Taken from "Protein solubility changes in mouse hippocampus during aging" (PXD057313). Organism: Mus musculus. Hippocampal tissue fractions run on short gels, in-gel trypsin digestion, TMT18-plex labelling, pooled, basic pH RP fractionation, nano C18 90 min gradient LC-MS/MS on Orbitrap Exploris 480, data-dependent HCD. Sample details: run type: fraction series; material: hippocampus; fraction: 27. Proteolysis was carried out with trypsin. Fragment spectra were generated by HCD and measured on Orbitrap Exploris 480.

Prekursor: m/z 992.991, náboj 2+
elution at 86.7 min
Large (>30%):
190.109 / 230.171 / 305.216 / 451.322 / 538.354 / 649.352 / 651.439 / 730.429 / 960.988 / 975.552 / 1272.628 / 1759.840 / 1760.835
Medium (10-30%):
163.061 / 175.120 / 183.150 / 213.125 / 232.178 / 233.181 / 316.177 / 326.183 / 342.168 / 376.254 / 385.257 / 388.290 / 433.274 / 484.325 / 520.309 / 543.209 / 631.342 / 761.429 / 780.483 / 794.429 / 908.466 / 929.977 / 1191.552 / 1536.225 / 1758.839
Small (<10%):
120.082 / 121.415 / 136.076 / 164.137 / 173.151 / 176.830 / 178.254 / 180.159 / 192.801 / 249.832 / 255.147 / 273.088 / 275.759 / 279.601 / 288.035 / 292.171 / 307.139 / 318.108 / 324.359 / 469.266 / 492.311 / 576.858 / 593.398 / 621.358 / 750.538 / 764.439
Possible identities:
* [TMTpro]-QSEPGSEGDYM[Oxidation]VLPR: 90%
Molecular formula: C78[13C]7H134N20[15N]2O30S
Protein's organism: Mus musculus
Neutral mass: 1983.967 Da
Residues the ladder does not order: P4-D9, Y10-M11, L13-P14
Peak identities: 136.076: imm. Y | 175.120: y1 | 255.147: y2-17 | 305.216: cleaved tag | 385.257: y3 | 433.274: b1 | 484.325: y4 | 492.311: a2 | 520.309: b2 | 621.358: a3 | 631.342: b3-18 | 649.352: b3 | 730.429: y6-64 | 794.429: y6 | 960.988: precursor-64^2+ | 1191.552: b9 | 1272.628: y12-64